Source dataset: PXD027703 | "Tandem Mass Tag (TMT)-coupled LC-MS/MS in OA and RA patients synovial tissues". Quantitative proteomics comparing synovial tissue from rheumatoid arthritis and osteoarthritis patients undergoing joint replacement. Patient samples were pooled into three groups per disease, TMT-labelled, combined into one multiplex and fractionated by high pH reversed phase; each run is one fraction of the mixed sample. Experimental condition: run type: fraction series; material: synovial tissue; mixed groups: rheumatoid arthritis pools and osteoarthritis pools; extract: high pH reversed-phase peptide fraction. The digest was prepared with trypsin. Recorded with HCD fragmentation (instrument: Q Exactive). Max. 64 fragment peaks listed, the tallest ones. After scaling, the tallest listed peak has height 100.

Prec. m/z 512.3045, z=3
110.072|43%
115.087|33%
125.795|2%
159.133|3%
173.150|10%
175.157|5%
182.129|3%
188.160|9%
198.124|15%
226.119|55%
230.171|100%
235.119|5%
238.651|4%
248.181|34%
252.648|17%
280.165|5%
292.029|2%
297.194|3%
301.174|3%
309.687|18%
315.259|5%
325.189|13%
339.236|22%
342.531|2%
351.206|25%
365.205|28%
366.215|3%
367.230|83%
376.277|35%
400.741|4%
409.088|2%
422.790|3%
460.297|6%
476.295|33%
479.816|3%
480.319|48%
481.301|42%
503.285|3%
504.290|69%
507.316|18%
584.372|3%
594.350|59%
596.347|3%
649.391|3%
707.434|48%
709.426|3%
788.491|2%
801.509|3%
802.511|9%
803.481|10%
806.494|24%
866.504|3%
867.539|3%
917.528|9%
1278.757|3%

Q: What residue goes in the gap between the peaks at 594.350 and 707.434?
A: For a gap of 113.084, the match is leucine or isoleucine (L/I), with residue mass 113.084.

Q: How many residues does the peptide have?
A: 9 residues.

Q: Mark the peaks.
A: 376.277 [y1 +K[TMT6plex]]; 507.316 [y2 +M]; 594.350 [y3 +S]; 707.434 [y4 +L]; 367.230 [b1 +[TMT6plex]-H]; 504.290 [b2 +H]; 252.648 [b2++]; 301.174 [b3++ +P]; 365.205 [b4++ +Q]; 788.491 [y5-H2O]; 917.528 [y6-NH3]; 339.236 [a1]; 476.295 [a2]; 198.124 [int PQ-CO]; 226.119 [int PQ]; 235.119 [int HP]; 325.189 [int PQV]; 110.072 [immonium H]; 230.171 [whole tag]

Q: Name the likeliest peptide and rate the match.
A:
* [TMT6plex]-HHPQVLSMK[TMT6plex]: 99%

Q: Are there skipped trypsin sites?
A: None present.

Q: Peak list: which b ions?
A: b1, b2, b3 and b4.

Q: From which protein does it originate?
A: Bifunctional purine biosynthesis protein ATIC (ATIC, P31939), residues 469 to 477.

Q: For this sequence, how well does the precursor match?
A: The error is +4.0 ppm, given a calculated m/z of 512.3025.